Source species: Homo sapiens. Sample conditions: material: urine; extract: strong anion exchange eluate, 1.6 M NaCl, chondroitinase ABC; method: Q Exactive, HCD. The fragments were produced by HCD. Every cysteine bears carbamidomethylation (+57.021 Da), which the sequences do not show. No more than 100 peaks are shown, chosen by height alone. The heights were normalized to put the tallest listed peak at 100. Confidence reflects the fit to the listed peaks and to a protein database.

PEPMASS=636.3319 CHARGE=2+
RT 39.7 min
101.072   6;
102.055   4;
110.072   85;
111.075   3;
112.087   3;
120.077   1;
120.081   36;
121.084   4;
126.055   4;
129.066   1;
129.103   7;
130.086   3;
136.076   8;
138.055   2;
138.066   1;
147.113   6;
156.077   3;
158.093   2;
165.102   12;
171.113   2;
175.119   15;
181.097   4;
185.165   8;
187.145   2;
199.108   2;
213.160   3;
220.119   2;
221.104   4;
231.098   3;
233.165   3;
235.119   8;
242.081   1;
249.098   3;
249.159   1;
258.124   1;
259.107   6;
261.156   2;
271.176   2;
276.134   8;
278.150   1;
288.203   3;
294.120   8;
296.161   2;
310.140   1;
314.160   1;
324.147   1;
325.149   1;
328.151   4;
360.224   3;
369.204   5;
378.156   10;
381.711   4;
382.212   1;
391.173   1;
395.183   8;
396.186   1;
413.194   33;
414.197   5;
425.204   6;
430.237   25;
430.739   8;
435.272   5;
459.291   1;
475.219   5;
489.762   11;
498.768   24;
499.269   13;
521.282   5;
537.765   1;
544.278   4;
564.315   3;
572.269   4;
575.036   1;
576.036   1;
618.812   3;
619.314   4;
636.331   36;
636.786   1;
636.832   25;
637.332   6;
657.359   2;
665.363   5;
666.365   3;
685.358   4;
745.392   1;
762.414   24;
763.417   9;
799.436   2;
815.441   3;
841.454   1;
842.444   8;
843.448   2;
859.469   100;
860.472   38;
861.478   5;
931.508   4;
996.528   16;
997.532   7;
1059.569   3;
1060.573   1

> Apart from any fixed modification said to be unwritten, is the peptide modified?
The answer is no.

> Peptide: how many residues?
10 residues.

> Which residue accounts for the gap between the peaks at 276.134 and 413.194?
For a gap of 137.060, the match is histidine (H), with residue mass 137.059.

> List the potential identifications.
FQHPPTEFIR (confidence 99%)

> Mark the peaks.
175.119  y1
288.203  y2
435.272  y3
564.315  y4
665.363  y5
762.414  y6
381.711  y6++
859.469  y7
430.237  y7++
996.528  y8
498.768  y8++
276.134  b2
413.194  b3
158.093  y1-NH3
271.176  y2-NH3
745.392  y6-NH3
841.454  y7-H2O
842.444  y7-NH3
489.762  y8-H2O++
258.124  b2-H2O
259.107  b2-NH3
395.183  b3-H2O
636.331  parent++
171.113  int(PT-CO)
181.097  int(PT-H2O)
199.108  int(PT)
231.098  int(TE)
235.119  int(HP)
278.150  int(PPT-H2O)
296.161  int(PPT)
310.140  int(PTE-H2O)
328.151  int(PTE)
425.204  int(PPTE)
475.219  int(PTEF)
572.269  int(PPTEF)
685.358  int(PPTEFI)
101.072  immonium Q
102.055  immonium E
110.072  immonium H
112.087  immonium R-NH3
120.081  immonium F
111.075  immonium H iso1
121.084  immonium F iso1
382.212  y6++ iso1
396.186  b3-H2O iso1
414.197  b3 iso1
430.739  y7++ iso1
499.269  y8++ iso1
636.832  parent++ iso1
637.332  parent++ iso2
666.365  y5 iso1
763.417  y6 iso1
843.448  y7-NH3 iso1
860.472  y7 iso1
861.478  y7 iso2
997.532  y8 iso1
Another precursor seems to contribute: VLQTEELVVNK, 2+, precursor 636.36. Ions: y1 147.113, b2 213.160, y2 261.156, y3 360.224, y4 459.291, y8 931.508, y9 1059.569